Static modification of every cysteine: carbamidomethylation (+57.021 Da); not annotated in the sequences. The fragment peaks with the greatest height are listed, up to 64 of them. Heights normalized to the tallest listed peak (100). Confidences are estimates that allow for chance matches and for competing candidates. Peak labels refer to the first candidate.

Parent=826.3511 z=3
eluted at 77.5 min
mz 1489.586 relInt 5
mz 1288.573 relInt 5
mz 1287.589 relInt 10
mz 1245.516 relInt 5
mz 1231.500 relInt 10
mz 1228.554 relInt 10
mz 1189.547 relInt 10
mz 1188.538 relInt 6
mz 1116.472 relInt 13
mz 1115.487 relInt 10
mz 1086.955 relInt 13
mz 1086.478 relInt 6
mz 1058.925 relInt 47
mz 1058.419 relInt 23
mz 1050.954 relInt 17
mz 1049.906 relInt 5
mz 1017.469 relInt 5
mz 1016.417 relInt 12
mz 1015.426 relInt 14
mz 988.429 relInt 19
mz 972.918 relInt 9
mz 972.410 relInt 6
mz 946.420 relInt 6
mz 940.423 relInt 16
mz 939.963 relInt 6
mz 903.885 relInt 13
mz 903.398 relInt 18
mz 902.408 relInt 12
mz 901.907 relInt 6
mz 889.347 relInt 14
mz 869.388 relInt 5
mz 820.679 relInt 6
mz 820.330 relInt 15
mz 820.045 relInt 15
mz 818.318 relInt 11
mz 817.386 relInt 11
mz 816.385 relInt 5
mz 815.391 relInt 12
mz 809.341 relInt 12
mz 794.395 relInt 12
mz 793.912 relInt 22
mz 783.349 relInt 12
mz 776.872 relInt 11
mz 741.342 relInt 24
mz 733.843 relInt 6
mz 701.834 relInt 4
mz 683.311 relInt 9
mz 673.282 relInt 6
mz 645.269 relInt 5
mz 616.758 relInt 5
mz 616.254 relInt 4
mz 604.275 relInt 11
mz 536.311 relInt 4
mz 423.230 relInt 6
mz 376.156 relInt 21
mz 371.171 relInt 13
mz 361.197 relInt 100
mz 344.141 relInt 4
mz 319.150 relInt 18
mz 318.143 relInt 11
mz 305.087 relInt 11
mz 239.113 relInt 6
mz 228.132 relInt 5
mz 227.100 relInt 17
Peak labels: 361.197 y(2) +WR, 604.275 y(4) +QD, 741.342 y(5) +H, 371.171 y(5)^2, 869.388 y(6) +Q, 940.423 y(7) +A, 1231.500 y(9) +CM, 616.254 y(9)^2, 903.398 y(14)^2, 1015.426 y(16)^2 +SH, 1050.954 y(17)^2 +A, 1086.478 y(18)^2 +A, 305.087 b(3) +SGC, 818.318 b(8), 889.347 b(9) +A, 988.429 b(10) +V, 1116.472 b(11) +Q, 1245.516 b(12) +E, 1058.419 b(19)^2, 1049.906 b(19)-17^2, 820.330 precursor-17^3, 228.132 int VQ, 616.758 y(9)^2+i, 1058.925 b(19)^2+i
Potential peptides: {"SGCAASHFAVQECMAQHQDWR as its M+1 isotope": "90%"}
Theoretical neutral mass: 2475.0267 Da; Backbone bonds with an ion: 14 of 20; Measured neutral mass: 2476.031 Da (M+1 peak); Order not fixed by the main ion series: S1-C3, S6-H7, C13-M14, Q18-D19, W20-R21

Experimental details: The sample derives from Homo sapiens. Sample conditions: material: cell lysate tryptic digest; method: 1D RP UHPLC-MS/MS, 240 min gradient. enzyme=trypsin. Acquired with HCD fragmentation.